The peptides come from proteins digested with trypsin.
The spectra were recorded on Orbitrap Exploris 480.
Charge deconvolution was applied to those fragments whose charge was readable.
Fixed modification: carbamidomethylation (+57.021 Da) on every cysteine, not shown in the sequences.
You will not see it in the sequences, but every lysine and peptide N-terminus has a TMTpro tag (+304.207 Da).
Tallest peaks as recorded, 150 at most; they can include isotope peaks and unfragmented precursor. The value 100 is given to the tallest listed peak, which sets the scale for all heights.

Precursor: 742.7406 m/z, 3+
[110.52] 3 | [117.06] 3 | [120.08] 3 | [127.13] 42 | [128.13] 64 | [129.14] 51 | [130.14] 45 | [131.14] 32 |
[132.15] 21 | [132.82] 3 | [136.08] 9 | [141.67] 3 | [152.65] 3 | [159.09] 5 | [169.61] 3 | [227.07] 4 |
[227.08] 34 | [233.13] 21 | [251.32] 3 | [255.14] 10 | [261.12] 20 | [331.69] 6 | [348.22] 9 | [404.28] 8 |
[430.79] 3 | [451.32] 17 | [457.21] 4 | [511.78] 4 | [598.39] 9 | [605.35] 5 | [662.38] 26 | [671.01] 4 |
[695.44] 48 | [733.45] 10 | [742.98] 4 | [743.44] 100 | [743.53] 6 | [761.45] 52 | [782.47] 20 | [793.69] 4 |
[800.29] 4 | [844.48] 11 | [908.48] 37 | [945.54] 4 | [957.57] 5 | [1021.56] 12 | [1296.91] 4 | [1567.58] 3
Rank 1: VGSGGVM(+15.99)LPYYSPFK
Confidence: 99%
Molecular formula: C92[13C]14H162N18[15N]4O27S | Calculated monoisotopic mass: 2225.2052 Da | Mass error: -2.3 ppm | Bonds covered: 11 of 14 | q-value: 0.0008 | Precursor neutral mass: 2225.200 Da | Stretches of unproven order: G2-G4, P9-Y10
Annotation:
imm(F) 120.08
tag reporter 127.13
tag reporter 128.13
tag reporter 129.14
tag reporter 130.14
tag reporter 131.14
tag reporter 132.15
imm(Y) 136.08
int. PY-CO 233.13
int. PY 261.12
y3++ 348.22
b1 404.28
y1 451.32
y2 598.39
b4 605.35
b5 662.38
y3 695.44
a6 733.45
b6 761.45
y4 782.47
b7-CH4SO 844.48
b7 908.48
y5 945.54
b8-CH4SO 957.57
b8 1021.56